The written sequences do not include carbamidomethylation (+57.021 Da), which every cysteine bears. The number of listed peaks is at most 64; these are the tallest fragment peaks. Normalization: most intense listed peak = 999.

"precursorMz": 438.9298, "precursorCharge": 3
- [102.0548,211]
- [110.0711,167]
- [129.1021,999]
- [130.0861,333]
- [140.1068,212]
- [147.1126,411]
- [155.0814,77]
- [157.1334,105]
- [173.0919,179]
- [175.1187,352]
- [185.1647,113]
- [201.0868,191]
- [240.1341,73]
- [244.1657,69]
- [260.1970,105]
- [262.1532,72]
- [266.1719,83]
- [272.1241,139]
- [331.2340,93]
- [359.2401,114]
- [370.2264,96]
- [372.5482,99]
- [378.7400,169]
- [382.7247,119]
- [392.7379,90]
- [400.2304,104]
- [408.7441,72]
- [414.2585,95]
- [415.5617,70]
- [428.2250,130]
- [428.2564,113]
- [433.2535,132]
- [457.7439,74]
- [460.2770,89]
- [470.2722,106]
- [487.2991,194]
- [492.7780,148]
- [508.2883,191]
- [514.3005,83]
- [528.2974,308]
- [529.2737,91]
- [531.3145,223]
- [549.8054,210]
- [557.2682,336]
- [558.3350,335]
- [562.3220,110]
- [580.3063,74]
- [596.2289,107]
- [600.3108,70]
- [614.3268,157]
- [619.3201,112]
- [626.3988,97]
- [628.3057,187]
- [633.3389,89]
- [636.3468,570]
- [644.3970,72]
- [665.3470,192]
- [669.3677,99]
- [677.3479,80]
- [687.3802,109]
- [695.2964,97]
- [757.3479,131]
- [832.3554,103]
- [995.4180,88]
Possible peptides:
* ESVRKAAELALK, probability 90%
Formula: C57H103N17O18
Intensity explained: 27%
Protein: Proteasome adapter and scaffold protein ECM29 (ECPAS, Q5VYK3)
Location: 1218-1229
Neutral mass: 1313.768 Da
Residues whose order the peaks leave open: E1-A6, A7-L9
Peak annotations: y1 at 147.1126; y2 at 260.1970; y3 at 331.2340; y6 at 644.3970; b9²⁺ at 492.7780; b10²⁺ at 528.2974; y1-H2O at 129.1021; y1-NH3 at 130.0861; a1 at 102.0548; prec-NH3³⁺ at 433.2535
Probable second peptide in the scan: LAHYHVCCTR, charge 3, m/z 439.54; its peaks: y1 at 175.1187; y4 at 596.2289; y5 at 695.2964; y6 at 832.3554; y7 at 995.4180

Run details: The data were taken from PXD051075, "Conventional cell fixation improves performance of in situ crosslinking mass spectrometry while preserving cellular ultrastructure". The study's record names Escherichia coli and Homo sapiens. Experimental condition: strain: A549; material: cells; treatment: no fixation; dose: 1 mM labeling reagent; time: 30 min labeling; medium: Ham's F-12K with 10% FBS. enzyme=trypsin. Spectra from Orbitrap Eclipse, fragmentation method HCD.